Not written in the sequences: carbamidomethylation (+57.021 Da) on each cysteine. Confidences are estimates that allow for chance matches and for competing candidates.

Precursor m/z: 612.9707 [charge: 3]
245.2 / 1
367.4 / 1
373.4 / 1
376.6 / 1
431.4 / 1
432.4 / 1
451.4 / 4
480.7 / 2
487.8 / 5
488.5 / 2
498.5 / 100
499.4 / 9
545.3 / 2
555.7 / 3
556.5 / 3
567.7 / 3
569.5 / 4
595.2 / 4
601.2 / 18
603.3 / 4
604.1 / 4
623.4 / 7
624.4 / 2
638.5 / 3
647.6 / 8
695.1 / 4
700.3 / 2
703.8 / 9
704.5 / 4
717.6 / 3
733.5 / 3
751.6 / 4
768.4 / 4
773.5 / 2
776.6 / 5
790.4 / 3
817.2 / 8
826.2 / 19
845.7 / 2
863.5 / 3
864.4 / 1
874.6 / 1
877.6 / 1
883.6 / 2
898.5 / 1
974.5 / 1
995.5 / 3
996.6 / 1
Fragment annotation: b8++ 480.7, y10++ 487.8, y11++ 569.5, y12++ 647.6, b6+ 700.3, y13++ 703.8, b13++ 717.6, y8+ 790.4, y15++ 826.2, b7+ 863.5, b7+ 13C 864.4, y9+ 877.6, y16++ 883.6, y10+ 974.5
Possible identities:
- ADDELRYPSSGELSGIK | 99%
Monoisotopic mass: 1835.8901 Da; Mass error: +0.1 ppm; Intensity explained: 23%; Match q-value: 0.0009; Protein: Allophycocyanin subunit alpha-B (apcD, O68966); Protein positions: 11-27; Measured neutral mass: 1835.890 Da; Order not shown by the fragments: D3-E4, S10-L13, S14-K17

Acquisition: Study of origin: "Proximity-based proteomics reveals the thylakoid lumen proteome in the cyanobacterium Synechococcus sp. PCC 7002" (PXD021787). The study covers Synechococcus sp. and Picosynechococcus sp. PCC 7002. Sample details: strain: PCC 7002; material: cells; medium: A+ medium, 37 °C, continuous light; treatment: biotin-phenol 2.5 mM 30 min then H2O2 10 mM 1 min (APEX2 labelling); extract: streptavidin enrichment of biotinylated proteins, on-bead trypsin digest. Proteins were proteolysed with trypsin. The data come from Q Exactive HF-X. Fragment tolerance: 0.5 m/z.